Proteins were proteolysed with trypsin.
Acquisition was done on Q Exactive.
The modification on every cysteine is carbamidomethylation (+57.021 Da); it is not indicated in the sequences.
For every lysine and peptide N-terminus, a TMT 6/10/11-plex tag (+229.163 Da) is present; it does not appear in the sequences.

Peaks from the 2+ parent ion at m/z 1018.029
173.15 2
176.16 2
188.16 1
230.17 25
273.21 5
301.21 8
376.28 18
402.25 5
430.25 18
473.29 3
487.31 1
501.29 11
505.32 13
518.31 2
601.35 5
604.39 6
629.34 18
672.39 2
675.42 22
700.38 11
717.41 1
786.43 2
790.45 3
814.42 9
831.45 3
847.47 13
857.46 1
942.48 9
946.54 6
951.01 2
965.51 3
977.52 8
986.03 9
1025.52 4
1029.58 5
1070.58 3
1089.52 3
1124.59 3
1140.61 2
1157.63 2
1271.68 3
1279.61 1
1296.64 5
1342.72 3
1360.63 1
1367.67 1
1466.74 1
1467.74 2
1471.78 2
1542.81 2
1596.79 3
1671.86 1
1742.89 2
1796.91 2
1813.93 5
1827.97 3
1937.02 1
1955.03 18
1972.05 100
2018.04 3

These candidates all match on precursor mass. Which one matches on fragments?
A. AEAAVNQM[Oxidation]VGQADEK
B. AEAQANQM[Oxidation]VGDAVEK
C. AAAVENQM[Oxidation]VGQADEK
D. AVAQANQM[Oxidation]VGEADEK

Answer: B
Matched b and y ions per candidate: 5 for A, 16 for B, 3 for C and 3 for D.

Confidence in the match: 99%
Labelled peaks: 230.17 (cleaved tag); 273.21 (a1+); 301.21 (b1+); 376.28 (y1+); 402.25 (a2+); 430.25 (b2+); 473.29 (a3+); 487.31 (y2-H2O+); 501.29 (b3+); 505.32 (y2+); 601.35 (a4+); 604.39 (y3+); 629.34 (b4+); 672.39 (a5+); 675.42 (y4+); 700.38 (b5+); 786.43 (a6+); 790.45 (y5+); 814.42 (b6+); 847.47 (y6+); 942.48 (b7+); 946.54 (y7+); 986.03 (precursor-CH4SO++); 1025.52 (b8-CH4SO+); 1029.58 (y8-CH4SO+); 1089.52 (b8+); 1124.59 (b9-CH4SO+); 1157.63 (y9-CH4SO+); 1271.68 (y10-CH4SO+); 1296.64 (b11-CH4SO+); 1342.72 (y11-CH4SO+); 1360.63 (b11+); 1367.67 (b12-CH4SO+); 1466.74 (b13-CH4SO+)